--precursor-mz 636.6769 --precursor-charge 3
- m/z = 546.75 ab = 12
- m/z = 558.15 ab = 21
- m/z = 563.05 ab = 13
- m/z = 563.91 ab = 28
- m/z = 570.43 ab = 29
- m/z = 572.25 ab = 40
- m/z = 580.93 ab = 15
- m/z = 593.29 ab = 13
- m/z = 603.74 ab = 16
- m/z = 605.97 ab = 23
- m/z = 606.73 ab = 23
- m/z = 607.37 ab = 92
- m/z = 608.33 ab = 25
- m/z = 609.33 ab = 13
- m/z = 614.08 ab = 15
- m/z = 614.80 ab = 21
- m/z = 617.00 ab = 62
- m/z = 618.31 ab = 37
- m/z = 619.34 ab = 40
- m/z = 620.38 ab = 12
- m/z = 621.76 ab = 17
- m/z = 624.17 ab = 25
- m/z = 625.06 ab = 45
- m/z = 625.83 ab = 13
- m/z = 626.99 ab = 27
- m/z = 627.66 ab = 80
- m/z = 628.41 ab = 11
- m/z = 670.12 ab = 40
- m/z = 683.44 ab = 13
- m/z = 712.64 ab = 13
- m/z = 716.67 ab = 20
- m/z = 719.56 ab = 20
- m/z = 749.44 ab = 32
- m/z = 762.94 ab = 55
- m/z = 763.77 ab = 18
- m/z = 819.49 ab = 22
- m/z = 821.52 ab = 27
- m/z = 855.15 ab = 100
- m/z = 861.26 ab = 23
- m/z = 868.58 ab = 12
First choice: AQALSVAQVDHVGSVRDR (probable, 90%)
Mods: none; Chemical formula: C79H134N28O27; Monoisotopic mass: 1906.9973 Da; Share of listed intensity explained: 21%; Cleavages seen: 6 of 17; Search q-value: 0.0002; Protein match: Channel protein TolC (BAE27_06095, A0A1E7YNE2); Order not shown by the fragments: A1-Q2, A7-V9, D10-R18
Assignments: 670.12 (y12++), 719.56 (y13++), 762.94 (y14++), 819.49 (y15++), 855.15 (y16++), 868.58 (b9+)

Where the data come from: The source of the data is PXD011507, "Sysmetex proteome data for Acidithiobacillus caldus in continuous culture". Origin (species): Acidithiobacillus caldus. Conditions of this sample: strain: DSM 8584; genome: GCF_000175575.2; setting: axenic continuous culture, 38 °C; medium: Mackintosh basal salt medium with 5 mM potassium tetrathionate, pH 2.0. Digestion protease: trypsin. Spectra from LTQ Orbitrap Elite, fragmentation method CID. Fragments were measured at unit resolution, so match them within 0.5 m/z.